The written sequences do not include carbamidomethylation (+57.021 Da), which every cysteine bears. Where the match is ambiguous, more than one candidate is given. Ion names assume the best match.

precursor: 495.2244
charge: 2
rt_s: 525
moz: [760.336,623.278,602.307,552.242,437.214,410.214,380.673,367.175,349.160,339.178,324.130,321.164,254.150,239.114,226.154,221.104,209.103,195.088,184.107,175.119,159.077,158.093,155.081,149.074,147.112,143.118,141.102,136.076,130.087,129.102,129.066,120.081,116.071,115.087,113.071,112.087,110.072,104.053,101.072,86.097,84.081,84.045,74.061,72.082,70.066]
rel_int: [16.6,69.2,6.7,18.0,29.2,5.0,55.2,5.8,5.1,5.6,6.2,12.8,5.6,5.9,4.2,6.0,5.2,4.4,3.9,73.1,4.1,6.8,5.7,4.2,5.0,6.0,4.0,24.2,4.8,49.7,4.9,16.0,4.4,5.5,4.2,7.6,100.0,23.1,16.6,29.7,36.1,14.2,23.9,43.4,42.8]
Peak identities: 175.119 y1, 437.214 y3, 552.242 y4, 623.278 y5, 760.336 y6, 380.673 y6++, 129.066 b2, 367.175 b4, 158.093 y1-NH3, 349.160 b4-H2O, 101.072 a2, 339.178 a4, 159.077 internal-GT, 209.103 internal-HA, 221.104 internal-TH-H2O, 239.114 internal-TH, 324.130 internal-HAD, 74.061 T immonium, 110.072 H immonium, 112.087 R-NH3 immonium, 120.081 F immonium
Call: AGTHADFDR
Reliability: 99%
Modified residues: none
Theoretical neutral mass: 988.4363 Da
Error: -2.0 ppm
Share of listed intensity explained: 58%
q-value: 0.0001
Protein match: Lipoprotein (MXAN_0530, Q1DEX4)
Measured neutral mass: 988.434 Da
Order not shown by the fragments: A1-G2, F7-D8

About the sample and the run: The sample derives from Myxococcus xanthus DK 1622. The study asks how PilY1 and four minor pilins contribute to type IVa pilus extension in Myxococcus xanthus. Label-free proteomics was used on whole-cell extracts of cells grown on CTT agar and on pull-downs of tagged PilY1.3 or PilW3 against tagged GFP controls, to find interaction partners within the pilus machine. Conditions of this sample: strain: DK1622 derivative. Digestion enzyme: trypsin. Run on Q Exactive.